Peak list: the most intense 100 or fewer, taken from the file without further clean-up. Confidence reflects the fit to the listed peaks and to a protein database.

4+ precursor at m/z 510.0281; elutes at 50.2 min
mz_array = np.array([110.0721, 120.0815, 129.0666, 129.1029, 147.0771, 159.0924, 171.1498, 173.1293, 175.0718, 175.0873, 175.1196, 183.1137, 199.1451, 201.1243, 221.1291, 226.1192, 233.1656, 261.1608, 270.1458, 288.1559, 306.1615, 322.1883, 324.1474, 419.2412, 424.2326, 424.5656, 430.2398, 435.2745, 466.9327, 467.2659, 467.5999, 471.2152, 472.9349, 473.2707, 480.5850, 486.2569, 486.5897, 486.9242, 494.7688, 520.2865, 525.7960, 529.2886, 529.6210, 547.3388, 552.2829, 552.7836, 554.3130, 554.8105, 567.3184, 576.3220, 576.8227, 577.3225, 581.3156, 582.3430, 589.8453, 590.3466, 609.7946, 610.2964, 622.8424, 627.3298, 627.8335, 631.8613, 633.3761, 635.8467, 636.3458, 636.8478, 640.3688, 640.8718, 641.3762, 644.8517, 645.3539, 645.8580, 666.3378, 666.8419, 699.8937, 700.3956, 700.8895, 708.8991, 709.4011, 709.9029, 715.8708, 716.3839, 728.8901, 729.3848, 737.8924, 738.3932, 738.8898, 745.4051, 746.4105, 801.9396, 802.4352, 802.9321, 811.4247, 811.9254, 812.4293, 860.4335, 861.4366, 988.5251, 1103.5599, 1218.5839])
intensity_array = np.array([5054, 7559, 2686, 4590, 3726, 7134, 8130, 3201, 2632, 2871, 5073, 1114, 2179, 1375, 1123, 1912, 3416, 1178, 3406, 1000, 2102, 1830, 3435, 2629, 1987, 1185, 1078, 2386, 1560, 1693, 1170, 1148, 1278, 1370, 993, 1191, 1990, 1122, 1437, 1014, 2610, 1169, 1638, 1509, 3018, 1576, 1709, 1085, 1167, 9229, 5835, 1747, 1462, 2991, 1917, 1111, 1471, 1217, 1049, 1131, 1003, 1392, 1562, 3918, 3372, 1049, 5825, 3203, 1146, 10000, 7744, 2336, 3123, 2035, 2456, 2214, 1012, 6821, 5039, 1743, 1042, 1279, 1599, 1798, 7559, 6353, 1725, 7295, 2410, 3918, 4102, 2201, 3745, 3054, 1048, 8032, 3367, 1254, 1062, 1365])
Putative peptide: KSSLFWHTFNRLTPFR, probability 0.99
Elemental formula: C97H141N27O22 | Monoisotopic mass: 2036.0744 Da | Explained intensity: 41% | Protein match: Spermatogenesis-associated protein 13 (SPATA13, Q96N96) | Position in protein: 636-651 | Taxon: Homo sapiens | Order taken from the database: K1-L4, F9-R11
Assigned peaks: Imm-H 110.07, Imm-F 120.08, Imm-W 159.09, y1 175.12, internal-SSL-H2O 270.15, internal-SSL 288.16, y2 322.19, y3 419.24, y10³⁺ 430.24, internal-FWH 471.22, y4 520.29, y8²⁺ 525.80, y9-H2O²⁺ 567.32, y9²⁺ 576.32, y9²⁺+i 576.82, y9²⁺+2i 577.32, y5 633.38, y10-H2O²⁺ 635.85, y10-H2O²⁺+i 636.35, y10-H2O²⁺+2i 636.85, y10²⁺ 644.85, y10²⁺+i 645.35, y10²⁺+2i 645.86, y11-H2O²⁺ 728.89, y11-NH3²⁺ 729.38, y11²⁺ 737.89, y11²⁺+i 738.39, y11²⁺+2i 738.89, y12²⁺ 811.42, y12²⁺+i 811.93, y12²⁺+2i 812.43

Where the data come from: Sample origin: Homo sapiens. The enzyme used for digestion was trypsin. Fragmentation was done with HCD.